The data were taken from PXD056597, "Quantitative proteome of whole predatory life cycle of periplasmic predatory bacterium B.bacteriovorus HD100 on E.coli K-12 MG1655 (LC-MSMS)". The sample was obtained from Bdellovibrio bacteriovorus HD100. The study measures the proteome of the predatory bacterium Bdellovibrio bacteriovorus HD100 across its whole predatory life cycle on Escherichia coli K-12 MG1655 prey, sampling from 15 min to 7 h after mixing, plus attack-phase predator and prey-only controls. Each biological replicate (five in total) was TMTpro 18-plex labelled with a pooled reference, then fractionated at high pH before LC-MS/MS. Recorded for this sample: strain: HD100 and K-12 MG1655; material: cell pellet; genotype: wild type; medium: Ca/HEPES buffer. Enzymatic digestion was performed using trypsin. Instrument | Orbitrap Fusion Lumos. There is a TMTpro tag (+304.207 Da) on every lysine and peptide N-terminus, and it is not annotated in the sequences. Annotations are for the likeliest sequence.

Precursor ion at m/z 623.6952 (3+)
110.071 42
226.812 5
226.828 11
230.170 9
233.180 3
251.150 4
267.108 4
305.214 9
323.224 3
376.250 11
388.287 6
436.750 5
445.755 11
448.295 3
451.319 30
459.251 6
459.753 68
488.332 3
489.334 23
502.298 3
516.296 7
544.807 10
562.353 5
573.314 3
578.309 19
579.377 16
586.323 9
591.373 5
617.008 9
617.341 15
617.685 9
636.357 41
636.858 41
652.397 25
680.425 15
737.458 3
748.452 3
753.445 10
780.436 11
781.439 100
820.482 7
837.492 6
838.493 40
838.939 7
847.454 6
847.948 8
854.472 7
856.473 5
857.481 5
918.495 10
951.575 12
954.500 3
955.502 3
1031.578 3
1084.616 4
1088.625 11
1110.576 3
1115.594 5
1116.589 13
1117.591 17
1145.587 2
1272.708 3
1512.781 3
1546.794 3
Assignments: 451.32 y1, 579.38 y2, 680.43 y3, 838.49 y5, 951.58 y6, 376.25 b1, 489.33 b2, 652.40 b3, 781.44 b4, 918.50 b5, 459.75 b5²⁺, 1031.58 b6, 516.30 b6²⁺, 544.81 b7²⁺, 562.35 y2-NH3, 820.48 y5-H2O, 586.32 b8-H2O²⁺, 753.45 a4, 617.69 precursor-H2O³⁺, 251.15 HL internal, 267.11 EH internal, 110.07 immonium H, 305.21 cleaved tag
Best hit: ALYEHLGTTQK (high, 99%)
Calculated mass: 1868.0653 Da; Error: -0.8 ppm; Intensity explained: 59%; Bonds covered: 10 of 10; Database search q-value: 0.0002; Protein match: Serine aminopeptidase S33 domain-containing protein (Bd3128, Q6MIM6); Location: 237-247; Neutral mass: 1868.064 Da